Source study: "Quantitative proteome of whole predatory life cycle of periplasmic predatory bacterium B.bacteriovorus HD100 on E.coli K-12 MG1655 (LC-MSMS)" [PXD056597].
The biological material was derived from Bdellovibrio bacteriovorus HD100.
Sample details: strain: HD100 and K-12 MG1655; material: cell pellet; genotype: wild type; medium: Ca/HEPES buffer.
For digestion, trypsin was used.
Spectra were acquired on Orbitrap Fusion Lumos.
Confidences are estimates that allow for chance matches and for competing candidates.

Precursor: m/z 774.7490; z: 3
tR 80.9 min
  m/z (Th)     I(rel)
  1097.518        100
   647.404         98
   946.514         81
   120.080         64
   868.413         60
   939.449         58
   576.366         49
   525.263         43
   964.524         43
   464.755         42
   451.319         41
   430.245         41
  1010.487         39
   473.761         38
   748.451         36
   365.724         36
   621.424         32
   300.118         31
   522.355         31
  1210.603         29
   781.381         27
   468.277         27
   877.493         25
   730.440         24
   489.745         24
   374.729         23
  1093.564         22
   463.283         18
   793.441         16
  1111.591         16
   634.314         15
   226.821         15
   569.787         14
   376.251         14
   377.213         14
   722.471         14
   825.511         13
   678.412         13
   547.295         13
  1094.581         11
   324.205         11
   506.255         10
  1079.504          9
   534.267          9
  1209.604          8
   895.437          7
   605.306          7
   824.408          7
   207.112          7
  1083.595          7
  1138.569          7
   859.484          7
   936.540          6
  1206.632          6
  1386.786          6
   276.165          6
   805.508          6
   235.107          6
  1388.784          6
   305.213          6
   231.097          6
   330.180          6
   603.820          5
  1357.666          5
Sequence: [TMTpro]-FEDQATAAAMLM[Oxidation]TGIK[TMTpro] 0.55; else [TMTpro]-FEDQATAAAM[Oxidation]LMTGIK[TMTpro] 0.30
The doubt is over which residue is modified.
From protein: ATP synthase subunit beta (atpD, Q6MGM7) | Organism: Bdellovibrio bacteriovorus | Observed mass: 2321.225 Da
Marked peaks (top candidate): 120.080 = imm(F), 305.213 = cleaved tag, 451.319 = y1, 621.424 = y3, 722.471 = y4, 805.508 = y5-CH4SO, 824.408 = b4, 895.437 = b5, 1138.569 = b8, 1209.604 = b9
Likely interfering peptide: [TMTpro]-ASLATESFISAASFQETTR, 3+, precursor 774.40. Ions: 276.165 = y2, 377.213 = y3, 463.283 = b2, 506.255 = y4, 576.366 = b3, 634.314 = y5, 647.404 = b4, 748.451 = b5, 781.381 = y6, 868.413 = y7, 877.493 = b6, 939.449 = y8, 964.524 = b7, 1010.487 = y9, 1097.518 = y10, 1111.591 = b8, 1210.603 = y11, 1357.666 = y12